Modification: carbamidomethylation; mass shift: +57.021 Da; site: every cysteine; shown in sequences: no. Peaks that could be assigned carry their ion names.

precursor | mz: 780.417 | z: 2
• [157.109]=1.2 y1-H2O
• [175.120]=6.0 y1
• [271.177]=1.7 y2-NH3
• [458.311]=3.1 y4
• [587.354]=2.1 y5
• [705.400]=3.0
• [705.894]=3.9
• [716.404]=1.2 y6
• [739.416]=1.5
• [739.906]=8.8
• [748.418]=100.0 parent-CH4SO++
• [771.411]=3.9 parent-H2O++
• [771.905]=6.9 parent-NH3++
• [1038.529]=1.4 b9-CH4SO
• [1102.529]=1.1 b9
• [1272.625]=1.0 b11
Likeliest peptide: RLLGQM[Oxidation]EEEGILR (prob. 0.90)
Modifications: oxidation on M6
Molecular formula: C65H114N20O22S
Intensity explained: 88%
Bond coverage: 5 of 12
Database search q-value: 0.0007
From protein: Phosphoenolpyruvate carboxykinase, cytosolic [GTP] (PCK1, P35558)
Protein positions: 55-67
Taxon: Homo sapiens
Observed mass: 1558.819 Da

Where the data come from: Species sampled: Homo sapiens. The digesting enzyme was trypsin. Instrument used: Q Exactive. Fragmentation used: HCD.